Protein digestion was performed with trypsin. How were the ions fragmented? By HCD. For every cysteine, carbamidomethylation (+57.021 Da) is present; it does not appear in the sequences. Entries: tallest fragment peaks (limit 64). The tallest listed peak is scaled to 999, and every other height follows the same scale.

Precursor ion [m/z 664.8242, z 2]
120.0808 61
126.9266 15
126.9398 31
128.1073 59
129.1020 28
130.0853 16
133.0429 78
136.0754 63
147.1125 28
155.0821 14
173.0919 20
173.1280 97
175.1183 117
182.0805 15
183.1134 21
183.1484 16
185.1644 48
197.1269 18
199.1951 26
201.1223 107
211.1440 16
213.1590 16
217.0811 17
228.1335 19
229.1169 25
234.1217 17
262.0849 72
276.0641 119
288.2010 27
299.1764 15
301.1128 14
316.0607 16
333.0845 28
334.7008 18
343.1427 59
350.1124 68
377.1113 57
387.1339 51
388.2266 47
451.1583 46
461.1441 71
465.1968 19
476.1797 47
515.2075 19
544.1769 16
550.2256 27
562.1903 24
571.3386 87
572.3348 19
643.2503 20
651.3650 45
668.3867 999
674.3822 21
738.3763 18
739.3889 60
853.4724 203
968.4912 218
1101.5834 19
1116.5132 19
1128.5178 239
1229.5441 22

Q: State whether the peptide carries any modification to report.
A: Modifications to report: none.

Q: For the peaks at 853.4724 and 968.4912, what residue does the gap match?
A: Gap 115.0188: aspartate (D), residue mass 115.0269.

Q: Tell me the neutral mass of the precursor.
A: 1327.634 Da = 2 × (m/z − 1.00728).

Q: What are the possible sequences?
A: VTCDGQPPWLR
Conf.: confident

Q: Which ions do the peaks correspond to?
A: imm. C(cam) at 133.04; a2 at 173.13; y1 at 175.12; b2-H2O at 183.11; b2 at 201.12; int(TC) at 262.08; int(CD) at 276.06; y2 at 288.20; int(DGQ) at 301.11; int(CDG) at 333.08; y5²⁺ at 334.70; b3-H2O at 343.14; int(TCD) at 377.11; int(CDGQ) at 461.14; b4 at 476.18; y4 at 571.34; b6-H2O at 643.25; y5-NH3 at 651.37; y5 at 668.39; y7 at 853.47; y8 at 968.49; y9 at 1128.52

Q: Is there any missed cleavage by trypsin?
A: None present.

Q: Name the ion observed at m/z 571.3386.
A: Identity of m/z 571.3386: y4 - the last 4 residues (PWLR), charge 1+.

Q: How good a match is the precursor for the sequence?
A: A theoretical m/z of 664.8244 puts the error at -0.3 ppm.

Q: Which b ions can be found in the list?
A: b2 and b4.